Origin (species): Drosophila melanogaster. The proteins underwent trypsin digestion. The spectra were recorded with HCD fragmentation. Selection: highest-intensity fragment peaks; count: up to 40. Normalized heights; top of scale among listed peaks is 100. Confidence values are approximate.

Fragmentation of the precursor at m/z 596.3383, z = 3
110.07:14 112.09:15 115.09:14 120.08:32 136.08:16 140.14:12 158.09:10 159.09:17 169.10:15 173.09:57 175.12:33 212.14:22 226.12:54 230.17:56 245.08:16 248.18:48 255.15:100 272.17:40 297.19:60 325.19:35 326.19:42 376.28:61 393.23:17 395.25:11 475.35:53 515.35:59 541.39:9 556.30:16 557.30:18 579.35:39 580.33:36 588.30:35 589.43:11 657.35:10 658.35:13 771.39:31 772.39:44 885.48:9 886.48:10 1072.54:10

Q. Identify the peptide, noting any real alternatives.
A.
#1 (+229.16)-YYTNLADELVK(+229.16) (firm)

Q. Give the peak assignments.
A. 376.28 -> y1 +K(+229.16), 475.35 -> y2 +V, 393.23 -> b1 +(+229.16)-Y, 556.30 -> b2 +Y, 657.35 -> b3 +T, 771.39 -> b4 +N, 136.08 -> imm Y, 230.17 -> tag ion

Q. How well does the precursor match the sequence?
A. By calculation the m/z is 596.3379, which means an error of +0.7 ppm.

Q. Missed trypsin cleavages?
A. No, none.